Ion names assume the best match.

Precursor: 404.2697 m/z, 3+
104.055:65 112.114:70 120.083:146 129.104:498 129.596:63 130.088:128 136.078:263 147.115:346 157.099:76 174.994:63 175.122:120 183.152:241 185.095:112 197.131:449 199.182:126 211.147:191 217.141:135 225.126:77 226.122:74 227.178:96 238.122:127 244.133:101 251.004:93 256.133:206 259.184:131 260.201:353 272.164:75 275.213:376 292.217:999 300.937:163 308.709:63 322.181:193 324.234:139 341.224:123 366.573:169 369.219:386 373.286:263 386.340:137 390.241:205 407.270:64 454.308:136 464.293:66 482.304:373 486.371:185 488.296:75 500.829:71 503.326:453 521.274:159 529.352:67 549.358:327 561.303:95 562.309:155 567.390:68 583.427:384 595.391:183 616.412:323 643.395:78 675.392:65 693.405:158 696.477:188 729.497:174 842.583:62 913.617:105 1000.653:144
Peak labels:
  129.10 y1-H2O
  129.60 y2-NH3++
  130.09 y1-NH3
  147.12 y1
  183.15 a2
  211.15 b2
  238.12 int. PSA-H2O
  256.13 int. PSA
  272.16 int. SAL
  275.21 y2
  308.71 y5++
  341.22 a4
  366.57 y10+++
  369.22 b4
  390.24 y3
  454.31 a5
  464.29 b5-H2O
  482.30 b5
  500.83 y9++
  503.33 y4
  549.36 y10++
  595.39 b6
  616.41 y5
  729.50 y6
  842.58 y7
  913.62 y8
  1000.65 y9
Best candidate: LPSALLLLDKK (99%)
Mass error: +14.5 ppm; Explained intensity: 48%; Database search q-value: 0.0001; Protein match: Uncharacterized protein (BTBSAS_10172, A0A1D2LE98); Position in protein: 42-52; Residues the ladder does not order: none

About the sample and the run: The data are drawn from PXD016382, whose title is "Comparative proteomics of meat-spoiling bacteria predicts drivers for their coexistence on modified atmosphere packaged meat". The proteins underwent trypsin digestion. MS instrument: Q Exactive HF-X | fragmentation: HCD.